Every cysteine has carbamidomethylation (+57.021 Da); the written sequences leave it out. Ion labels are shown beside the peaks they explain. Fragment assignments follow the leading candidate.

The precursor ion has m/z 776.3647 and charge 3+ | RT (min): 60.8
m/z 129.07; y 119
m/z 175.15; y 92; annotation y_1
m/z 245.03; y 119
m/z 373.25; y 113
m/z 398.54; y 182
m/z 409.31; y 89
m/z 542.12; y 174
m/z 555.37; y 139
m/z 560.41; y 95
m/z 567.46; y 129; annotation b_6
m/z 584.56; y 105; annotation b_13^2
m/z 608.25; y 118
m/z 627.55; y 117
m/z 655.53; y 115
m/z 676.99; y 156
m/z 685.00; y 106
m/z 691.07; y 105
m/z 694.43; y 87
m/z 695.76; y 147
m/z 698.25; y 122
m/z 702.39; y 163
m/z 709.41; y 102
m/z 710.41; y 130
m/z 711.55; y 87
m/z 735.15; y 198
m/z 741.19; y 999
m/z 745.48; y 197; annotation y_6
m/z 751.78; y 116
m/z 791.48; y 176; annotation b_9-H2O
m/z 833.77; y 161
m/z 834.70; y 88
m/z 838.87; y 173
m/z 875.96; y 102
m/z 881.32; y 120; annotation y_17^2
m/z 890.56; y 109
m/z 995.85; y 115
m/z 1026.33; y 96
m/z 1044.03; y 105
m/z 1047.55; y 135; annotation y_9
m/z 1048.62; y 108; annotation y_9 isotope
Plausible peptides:
  SHTVAAQGGISASLGNMGPDDWR - 90%
Elemental formula: C97H151N31O34S
Precursor error: -1.6 ppm
Share of listed intensity explained: 18%
Bonds covered: 5 of 22
Observed mass: 2326.072 Da
Order taken from the database: S1-A6, Q7-S13, G15-M17, G18-W22

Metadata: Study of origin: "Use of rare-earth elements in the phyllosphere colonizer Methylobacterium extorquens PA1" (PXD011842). Sample species: Methylorubrum extorquens PA1. Conditions of this sample: strain: PA1; material: bacterial cells. Cleaved with trypsin. MS2 spectra: HCD, acquired on Orbitrap Fusion. The fragment scans are low resolution (about ±0.5 m/z).